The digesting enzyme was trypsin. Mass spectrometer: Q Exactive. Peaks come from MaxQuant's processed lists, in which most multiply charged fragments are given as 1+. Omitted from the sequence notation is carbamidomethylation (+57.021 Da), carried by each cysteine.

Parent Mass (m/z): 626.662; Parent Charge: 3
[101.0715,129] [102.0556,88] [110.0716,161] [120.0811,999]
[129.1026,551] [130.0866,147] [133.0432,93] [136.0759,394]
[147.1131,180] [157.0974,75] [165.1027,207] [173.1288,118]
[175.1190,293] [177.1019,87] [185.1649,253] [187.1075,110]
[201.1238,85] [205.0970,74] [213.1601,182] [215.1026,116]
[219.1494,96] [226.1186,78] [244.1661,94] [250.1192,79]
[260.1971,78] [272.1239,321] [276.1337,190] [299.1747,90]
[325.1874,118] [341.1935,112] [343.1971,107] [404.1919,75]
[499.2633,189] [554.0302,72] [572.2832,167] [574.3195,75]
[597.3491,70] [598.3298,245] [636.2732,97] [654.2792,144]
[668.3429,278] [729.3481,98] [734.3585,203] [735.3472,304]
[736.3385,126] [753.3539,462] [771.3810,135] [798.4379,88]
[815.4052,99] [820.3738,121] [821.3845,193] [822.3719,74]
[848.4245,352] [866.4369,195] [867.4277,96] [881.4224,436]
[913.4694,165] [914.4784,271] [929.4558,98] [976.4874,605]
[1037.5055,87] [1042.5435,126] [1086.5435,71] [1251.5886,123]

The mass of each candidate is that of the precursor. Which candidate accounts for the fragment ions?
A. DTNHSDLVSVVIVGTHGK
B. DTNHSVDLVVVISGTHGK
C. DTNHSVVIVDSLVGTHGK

DTNHSVVIVDSLVGTHGK, listed as C. b and y ions with a match: 5 for A, 6 for B and 9 for C.

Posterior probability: 99%
Labelled peaks: 110.0716 imm H, 129.1026 y1-H2O, 130.0866 y1-NH3, 147.1131 y1, 187.1075 y2-NH3, 341.1935 y3, 499.2633 y5, 598.3298 y6, 636.2732 b6-H2O, 654.2792 b6, 735.3472 b7-H2O, 753.3539 b7, 798.4379 y8, 848.4245 b8-H2O, 866.4369 b8, 913.4694 y9